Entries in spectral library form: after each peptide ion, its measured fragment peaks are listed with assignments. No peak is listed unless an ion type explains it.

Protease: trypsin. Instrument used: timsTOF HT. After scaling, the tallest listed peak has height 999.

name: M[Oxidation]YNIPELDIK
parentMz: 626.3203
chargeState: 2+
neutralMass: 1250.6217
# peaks
247.109|21 (b2-64)
260.199|32 (y2)
283.111|98 (a2)
311.105|112 (b2)
361.150|39 (b3-64)
375.224|58 (y3)
425.149|259 (b3)
455.216|129 (internal PELD)
474.232|69 (b4-64)
488.308|74 (y4)
510.239|132 (a4)
520.219|19 (b4-18)
538.233|249 (b4)
568.299|63 (internal PELDI)
617.352|21 (y5)
696.393|33 (y6-18)
714.404|999 (y6)
827.485|187 (y7)
928.438|30 (b8-64)
941.531|285 (y8)
1104.589|43 (y9)
1251.633|340 (parent)
Posterior probability: 0.99

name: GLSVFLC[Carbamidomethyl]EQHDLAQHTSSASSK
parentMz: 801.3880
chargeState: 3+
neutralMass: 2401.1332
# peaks
502.245|14 (y10^2)
667.330|17 (y7)
804.384|12 (y8)
893.401|25 (y16^2)
1116.561|14 (y11)
1368.663|10 (y13)
1607.755|11 (y15-18)
1625.751|13 (y15)
1898.872|67 (y17)
2045.944|130 (y18)
2232.035|142 (y20)
2345.127|14 (y21)
2402.151|999 (parent)
Posterior probability: 0.99

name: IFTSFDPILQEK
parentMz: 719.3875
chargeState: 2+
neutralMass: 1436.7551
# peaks
233.166|178 (a2)
261.160|161 (b2)
362.207|114 (b3)
386.206|64 (y3-18)
404.219|185 (y3)
451.187|85 (internal TSFD)
517.296|314 (y4)
578.297|167 (b5-18)
596.315|58 (b5)
709.425|59 (y6-18)
710.400|55 (y6-17)
711.341|52 (b6)
727.435|726 (y6)
842.465|543 (y7)
989.531|539 (y8)
1076.566|402 (y9)
1159.603|278 (y10-18)
1177.611|999 (y10)
1306.678|430 (y11-18)
1324.684|183 (y11)
Posterior probability: 0.99

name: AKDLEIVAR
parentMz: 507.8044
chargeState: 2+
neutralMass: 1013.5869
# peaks
315.164|36 (b3)
345.222|35 (y3)
428.252|58 (b4)
458.310|105 (y4)
557.286|44 (b5)
587.352|292 (y5)
700.435|402 (y6)
798.445|33 (y7-17)
815.464|999 (y7)
943.557|340 (y8)
1014.597|541 (parent)
Posterior probability: 0.99